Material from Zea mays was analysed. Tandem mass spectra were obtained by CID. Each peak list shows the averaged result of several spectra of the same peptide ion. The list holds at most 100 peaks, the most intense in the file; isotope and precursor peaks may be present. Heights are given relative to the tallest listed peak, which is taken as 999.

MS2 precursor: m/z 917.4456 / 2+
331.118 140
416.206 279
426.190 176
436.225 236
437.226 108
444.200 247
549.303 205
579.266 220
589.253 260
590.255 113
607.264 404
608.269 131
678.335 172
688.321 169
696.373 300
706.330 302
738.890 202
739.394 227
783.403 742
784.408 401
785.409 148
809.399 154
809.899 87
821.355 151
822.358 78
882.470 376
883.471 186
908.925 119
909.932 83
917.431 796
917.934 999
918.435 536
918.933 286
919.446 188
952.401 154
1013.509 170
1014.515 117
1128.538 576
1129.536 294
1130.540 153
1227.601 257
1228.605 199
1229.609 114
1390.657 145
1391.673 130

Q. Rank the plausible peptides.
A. SEGGLYVDMVSFLGFGR (confidence 99%)

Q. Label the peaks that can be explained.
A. y4+ (436.225), y5+ (549.303), y6+ (696.373), y7+ (783.403), y8+ (882.470), y9+ (1013.509), y10+ (1128.538), y11+ (1227.601), y12+ (1390.657), y15++ (809.399), b4+ (331.118), b5+ (444.200), b6+ (607.264), b7+ (706.330), b8+ (821.355), b9+ (952.401), b5-H2O+ (426.190), b6-H2O+ (589.253), b7-H2O+ (688.321), a5+ (416.206), a6+ (579.266), a7+ (678.335), precursor-NH3++ (908.925), precursor++ (917.431), y4+ M+1 (437.226), b6-H2O+ M+1 (590.255), b6+ M+1 (608.269), y7+ M+1 (784.408), y7+ M+2 (785.409), y15++ M+1 (809.899), b8+ M+1 (822.358), y8+ M+1 (883.471), precursor++ M+1 (917.934), precursor++ M+2 (918.435), precursor++ M+3 (918.933), y9+ M+1 (1014.515), y10+ M+1 (1129.536), y10+ M+2 (1130.540), y11+ M+1 (1228.605), y11+ M+2 (1229.609), y12+ M+1 (1391.673)

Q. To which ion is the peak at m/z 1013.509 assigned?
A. m/z: 1013.509 | Ion: y9+ | Description: the last 9 residues (MVSFLGFGR), charge 1+

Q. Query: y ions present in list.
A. y4, y5, y6, y7, y8, y9, y10, y11, y12 and y15.